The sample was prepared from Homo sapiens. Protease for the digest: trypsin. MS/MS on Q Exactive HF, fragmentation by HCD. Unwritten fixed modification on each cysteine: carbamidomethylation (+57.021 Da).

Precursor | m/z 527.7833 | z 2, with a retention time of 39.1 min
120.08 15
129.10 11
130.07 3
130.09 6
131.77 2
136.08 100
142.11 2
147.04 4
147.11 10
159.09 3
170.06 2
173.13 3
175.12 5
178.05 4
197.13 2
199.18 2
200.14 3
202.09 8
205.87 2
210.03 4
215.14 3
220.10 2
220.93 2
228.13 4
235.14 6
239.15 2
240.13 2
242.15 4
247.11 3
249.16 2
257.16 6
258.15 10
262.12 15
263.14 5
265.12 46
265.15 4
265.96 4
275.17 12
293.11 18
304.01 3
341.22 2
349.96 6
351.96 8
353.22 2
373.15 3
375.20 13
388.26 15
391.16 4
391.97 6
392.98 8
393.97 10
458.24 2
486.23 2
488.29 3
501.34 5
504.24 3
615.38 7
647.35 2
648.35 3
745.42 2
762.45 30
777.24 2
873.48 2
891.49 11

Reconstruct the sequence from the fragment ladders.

The precursor at m/z 527.7833, charge 2+, has a neutral mass of 1053.552 Da.

y ions in order from the C-terminus, measured from water plus a proton (19.018):
y1 147.11: +128.09 = K
y2 275.17: +128.06 = Q
y3 388.26: +113.09 = L/I
y4 501.34: +113.08 = L/I
y5 615.38: +114.04 = N
y6 762.45: +147.07 = F
y7 891.49: +129.04 = E
Mass difference, last y ion to MH+: 163.07 = Y

Peptide: YEFNILQK | calculated mass: 1053.549 Da. Caveat: nothing in these steps tells L from I.

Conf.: 0.99
Peak identities: F immonium at 120.08; y1-H2O at 129.10; y1-NH3 at 130.09; Y immonium at 136.08; y1 at 147.11; internal NI-CO at 200.14; internal NI at 228.13; internal LQ at 242.15; y2-H2O at 257.16; y2-NH3 at 258.15; internal FN at 262.12; a2 at 265.12; y2 at 275.17; b2 at 293.11; internal NIL at 341.22; internal EFN-H2O at 373.15; internal FNI at 375.20; y3 at 388.26; internal EFN at 391.16; internal FNIL at 488.29; y4 at 501.34; internal EFNI at 504.24; y5 at 615.38; y6-NH3 at 745.42; y6 at 762.45; y7-H2O at 873.48; y7 at 891.49